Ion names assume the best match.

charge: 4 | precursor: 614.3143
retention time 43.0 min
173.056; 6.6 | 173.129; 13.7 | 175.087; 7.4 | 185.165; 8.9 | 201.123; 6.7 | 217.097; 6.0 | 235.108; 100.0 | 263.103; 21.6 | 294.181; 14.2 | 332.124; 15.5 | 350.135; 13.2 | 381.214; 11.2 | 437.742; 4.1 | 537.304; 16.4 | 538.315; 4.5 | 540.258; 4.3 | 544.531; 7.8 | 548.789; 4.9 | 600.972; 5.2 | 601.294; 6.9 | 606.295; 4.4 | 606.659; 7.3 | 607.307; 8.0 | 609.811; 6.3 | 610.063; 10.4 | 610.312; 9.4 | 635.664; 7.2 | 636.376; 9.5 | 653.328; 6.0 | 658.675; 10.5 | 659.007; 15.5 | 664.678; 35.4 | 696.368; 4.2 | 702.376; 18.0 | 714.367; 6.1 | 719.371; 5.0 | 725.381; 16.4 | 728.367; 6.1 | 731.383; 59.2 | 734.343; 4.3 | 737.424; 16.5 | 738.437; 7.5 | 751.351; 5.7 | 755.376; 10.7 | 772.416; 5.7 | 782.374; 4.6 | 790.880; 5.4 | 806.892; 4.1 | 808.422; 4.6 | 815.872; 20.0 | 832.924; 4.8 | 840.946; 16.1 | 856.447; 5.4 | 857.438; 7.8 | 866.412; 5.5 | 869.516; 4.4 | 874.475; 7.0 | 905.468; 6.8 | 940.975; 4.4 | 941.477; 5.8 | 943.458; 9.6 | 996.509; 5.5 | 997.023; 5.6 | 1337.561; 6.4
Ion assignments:
- y2, 294.181
- y3, 381.214
- y5, 537.304
- y6, 636.376
- y7, 737.424
- y8, 874.475
- y8^2, 437.742
- y14^2, 772.416
- y15^2, 840.946
- y16^3, 606.659
- y17^3, 635.664
- y18^2, 996.509
- y18^3, 664.678
- y19^3, 702.376
- y20^3, 731.383
- y20^4, 548.789
- b2, 263.103
- b3, 350.135
- b13^2, 734.343
- b14^2, 790.880
- y8-NH3, 857.438
- b3-H2O, 332.124
- b14-NH3^2, 782.374
- a2, 235.108
- prec-H2O^4, 609.811
- prec-NH3^4, 610.063
- internal-SL-CO, 173.129
- internal-SL, 201.123
- prec-NH3^4+i, 610.312
What it could be:
#1 DFSLSSHHQRGQSLHTVGVSFK - 99%
Chemical formula: C107H164N34O33
Monoisotopic mass: 2453.2200 Da
Mass error: +3.3 ppm
Protein: Zinc finger protein 445 (ZNF445, P59923)
Protein's organism: Homo sapiens
Neutral mass: 2453.228 Da
Order not shown by the fragments: D1-F2, Q9-S13, G18-V19, F21-K22

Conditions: organism=Homo sapiens. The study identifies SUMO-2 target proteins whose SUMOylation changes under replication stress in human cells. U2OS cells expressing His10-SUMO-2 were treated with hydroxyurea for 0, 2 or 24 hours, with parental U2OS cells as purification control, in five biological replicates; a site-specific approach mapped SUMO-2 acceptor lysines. The sample was digested using trypsin. For these spectra the fragmentation method was HCD.